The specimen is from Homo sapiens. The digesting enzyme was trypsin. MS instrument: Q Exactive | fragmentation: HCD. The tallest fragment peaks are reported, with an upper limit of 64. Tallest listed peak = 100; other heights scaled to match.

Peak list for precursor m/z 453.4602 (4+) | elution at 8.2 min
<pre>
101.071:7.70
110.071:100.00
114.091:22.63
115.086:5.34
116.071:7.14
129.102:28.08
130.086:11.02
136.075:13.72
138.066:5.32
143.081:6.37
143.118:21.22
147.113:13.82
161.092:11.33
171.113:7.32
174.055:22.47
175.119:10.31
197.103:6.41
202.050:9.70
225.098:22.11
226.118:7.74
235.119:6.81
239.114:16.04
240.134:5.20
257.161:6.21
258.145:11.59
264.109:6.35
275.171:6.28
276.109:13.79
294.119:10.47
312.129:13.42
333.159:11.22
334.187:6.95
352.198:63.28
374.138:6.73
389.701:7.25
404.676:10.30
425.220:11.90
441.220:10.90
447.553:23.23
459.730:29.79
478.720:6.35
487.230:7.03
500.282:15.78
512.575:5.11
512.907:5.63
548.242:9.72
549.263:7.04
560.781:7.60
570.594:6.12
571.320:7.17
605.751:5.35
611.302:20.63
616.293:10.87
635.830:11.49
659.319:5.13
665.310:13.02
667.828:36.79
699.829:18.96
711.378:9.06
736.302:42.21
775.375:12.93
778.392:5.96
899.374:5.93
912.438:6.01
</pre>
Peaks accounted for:
m/z 147.113: y1 +K
m/z 275.171: y2 +Q
m/z 500.282: y4 +PQ
m/z 571.320: y5 +A
m/z 775.375: y7 +GM(+15.99)
m/z 912.438: y8 +H
m/z 699.829: y12 2+
m/z 512.575: y13 3+ +H
m/z 570.594: y15 3+ +SS
m/z 129.102: y1-H2O
m/z 130.086: y1-NH3
m/z 257.161: y2-H2O
m/z 258.145: y2-NH3
m/z 711.378: y7-CH4SO
m/z 667.828: y12-CH4SO 2+
m/z 161.092: a2
m/z 294.119: int(SSH-H2O)
m/z 312.129: int(SSH)
m/z 374.138: int(PEM(+15.99))
m/z 101.071: imm(Q)
m/z 110.071: imm(H)
m/z 512.907: y13 3+ M+1
Match: TSSHPEM(+15.99)LHGM(+15.99)APQQK
Reliability: 99%
Mods: oxidation on M7 and oxidation on M11 | Calculated mass: 1809.8138 Da | Precursor error: -1.2 ppm | Share of listed intensity explained: 39% | Bonds covered: 9 of 15 | Taxon: Homo sapiens | Residues whose order the peaks leave open: P5-L8, G10-M11, P13-Q14